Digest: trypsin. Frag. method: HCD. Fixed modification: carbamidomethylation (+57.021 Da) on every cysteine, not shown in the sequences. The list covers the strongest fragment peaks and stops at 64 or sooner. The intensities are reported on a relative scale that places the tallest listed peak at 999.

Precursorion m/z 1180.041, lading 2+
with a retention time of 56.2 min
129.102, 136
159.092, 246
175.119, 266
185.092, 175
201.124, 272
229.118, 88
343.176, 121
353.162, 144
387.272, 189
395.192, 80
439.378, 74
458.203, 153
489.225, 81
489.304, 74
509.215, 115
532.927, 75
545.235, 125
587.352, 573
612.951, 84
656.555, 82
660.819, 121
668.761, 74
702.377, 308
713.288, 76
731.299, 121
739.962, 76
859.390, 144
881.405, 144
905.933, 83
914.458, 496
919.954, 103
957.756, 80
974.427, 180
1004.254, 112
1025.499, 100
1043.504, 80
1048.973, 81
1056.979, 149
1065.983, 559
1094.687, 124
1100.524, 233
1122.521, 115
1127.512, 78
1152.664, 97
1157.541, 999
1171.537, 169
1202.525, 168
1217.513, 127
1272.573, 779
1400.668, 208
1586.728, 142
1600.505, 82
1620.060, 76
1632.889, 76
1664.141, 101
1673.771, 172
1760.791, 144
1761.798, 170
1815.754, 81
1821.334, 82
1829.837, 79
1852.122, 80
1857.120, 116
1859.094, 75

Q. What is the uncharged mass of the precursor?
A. 2358.067 Da; that is (m/z − 1.00728) times 2.

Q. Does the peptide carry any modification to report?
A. Yes. Mods: deamidation on N11.

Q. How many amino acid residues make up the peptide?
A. Number of residues: 22.

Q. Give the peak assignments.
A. 175.119 y(1) +R, 387.272 y(3) +LV, 587.352 y(5) +AE, 702.377 y(6) +D, 914.458 y(8) +PD, 1043.504 y(9) +E, 1100.524 y(10) +G, 1157.541 y(11) +G, 1272.573 y(12) +N(deam), 1400.668 y(13) +K, 1586.728 y(15) +GE, 1673.771 y(16) +S, 1760.791 y(17) +S, 1065.983 y(20)++ +PSW, 1122.521 y(21)++ +I, 229.118 b(2) +DI, 1202.525 b(11), 1025.499 y(9)-H2O, 1056.979 y(20)-H2O++, 395.192 b(4)-H2O, 201.124 a(2), 1171.537 p-NH3++, 185.092 internal PS, 458.203 internal PSWS, 545.235 internal PSWSS, 159.092 immonium W, 1761.798 y(17) iso1

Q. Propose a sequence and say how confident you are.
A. DIPSWSSGEKN(deam)GGEPDDAELVR [very strong]

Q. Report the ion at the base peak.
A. m/z 1157.541 is assigned as y(11), that is, the last 11 residues (GGEPDDAELVR), charge 1+.